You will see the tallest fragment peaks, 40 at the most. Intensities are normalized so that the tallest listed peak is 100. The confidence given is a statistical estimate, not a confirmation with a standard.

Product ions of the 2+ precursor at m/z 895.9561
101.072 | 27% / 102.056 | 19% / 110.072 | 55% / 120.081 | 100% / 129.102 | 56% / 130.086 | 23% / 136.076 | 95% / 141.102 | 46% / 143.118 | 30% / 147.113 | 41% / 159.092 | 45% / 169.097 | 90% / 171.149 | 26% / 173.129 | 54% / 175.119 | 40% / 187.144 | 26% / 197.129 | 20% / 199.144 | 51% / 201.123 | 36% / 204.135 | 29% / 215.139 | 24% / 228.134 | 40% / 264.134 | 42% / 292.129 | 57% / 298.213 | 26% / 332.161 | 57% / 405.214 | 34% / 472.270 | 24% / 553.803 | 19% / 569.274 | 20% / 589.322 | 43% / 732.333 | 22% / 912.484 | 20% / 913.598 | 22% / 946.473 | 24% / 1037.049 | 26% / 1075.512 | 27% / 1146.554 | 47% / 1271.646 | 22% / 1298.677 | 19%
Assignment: SIPAYLAETLYYAM[+57.0215]K
Probability: 70%
Neutral mass: 1789.898 Da
Assigned peaks: imm E 102.056 | y1-H2O 129.102 | y1-NH3 130.086 | imm Y 136.076 | y1 147.113 | a2 173.129 | b2 201.123 | PAY internal 332.161 | y4 569.274 | y5 732.333 | y8 1075.512 | y9 1146.554

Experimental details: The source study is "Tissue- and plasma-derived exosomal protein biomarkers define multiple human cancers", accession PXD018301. Species in the dataset: Homo sapiens and Mus musculus. Sample details: strain: 4T1 (breast cancer cell line); material: exosomes from cell culture supernatant; extract: sequential ultracentrifugation, tryptic digest. Digestion of the proteins employed trypsin. Ions fragmented via HCD.